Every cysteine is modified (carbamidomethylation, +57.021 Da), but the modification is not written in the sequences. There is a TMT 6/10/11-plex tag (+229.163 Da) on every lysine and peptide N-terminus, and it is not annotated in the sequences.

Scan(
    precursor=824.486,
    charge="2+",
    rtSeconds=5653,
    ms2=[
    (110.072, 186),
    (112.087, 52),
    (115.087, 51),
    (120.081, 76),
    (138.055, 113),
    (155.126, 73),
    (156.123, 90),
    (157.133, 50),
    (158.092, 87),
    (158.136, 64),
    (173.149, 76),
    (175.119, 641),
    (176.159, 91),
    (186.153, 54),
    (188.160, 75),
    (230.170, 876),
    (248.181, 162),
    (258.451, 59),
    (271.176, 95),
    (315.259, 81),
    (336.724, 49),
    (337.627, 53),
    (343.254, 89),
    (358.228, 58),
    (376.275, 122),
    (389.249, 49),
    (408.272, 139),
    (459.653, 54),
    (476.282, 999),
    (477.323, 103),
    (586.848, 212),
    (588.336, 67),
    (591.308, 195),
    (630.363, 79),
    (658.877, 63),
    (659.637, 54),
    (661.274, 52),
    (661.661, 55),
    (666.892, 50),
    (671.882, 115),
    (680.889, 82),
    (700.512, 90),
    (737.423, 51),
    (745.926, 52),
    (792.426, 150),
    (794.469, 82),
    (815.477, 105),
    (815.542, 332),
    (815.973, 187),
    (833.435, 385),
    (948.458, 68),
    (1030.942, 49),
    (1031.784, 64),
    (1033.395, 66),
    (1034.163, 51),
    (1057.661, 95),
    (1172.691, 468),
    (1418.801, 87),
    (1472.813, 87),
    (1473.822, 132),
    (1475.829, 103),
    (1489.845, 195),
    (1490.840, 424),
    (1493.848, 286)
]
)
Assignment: LKDLEDSTLR, probability 99%
Molecular formula: C66[13C]8H128N16[15N]2O23 | Share of listed intensity explained: 58% | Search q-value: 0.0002 | Source protein: Inhibitor of nuclear factor kappa-B kinase-interacting protein (Ikbip, Q9DBZ1) | Location: 199-208 | Organism: Mus musculus | Neutral mass: 1646.957 Da
Fragment ions: 175.119 is y1, 389.249 is y3, 476.282 is y4, 591.308 is y5, 833.435 is y7, 948.458 is y8, 343.254 is b1, 700.512 is b2, 815.542 is b3, 1057.661 is b5, 1172.691 is b6, 586.848 is b6^2+, 630.363 is b7^2+, 680.889 is b8^2+, 737.423 is b9^2+, 158.092 is y1-NH3, 271.176 is y2-NH3, 671.882 is b8-H2O^2+, 315.259 is a1, 815.477 is parent-H2O^2+, 815.973 is parent-NH3^2+, 112.087 is R-NH3 immonium, 230.170 is cleaved tag

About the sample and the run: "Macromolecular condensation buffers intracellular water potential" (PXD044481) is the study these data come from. In terms of species, the sample is from Mus musculus. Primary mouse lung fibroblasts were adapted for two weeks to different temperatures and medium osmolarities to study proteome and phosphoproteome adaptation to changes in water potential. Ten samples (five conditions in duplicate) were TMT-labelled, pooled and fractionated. Experimental condition: material: primary lung fibroblasts; tmt channels: control, hypoosmotic, hyperosmotic, low temperature, high temperature (duplicates) mixed in one run. Digested with trypsin. Acquisition: HCD on Q Exactive.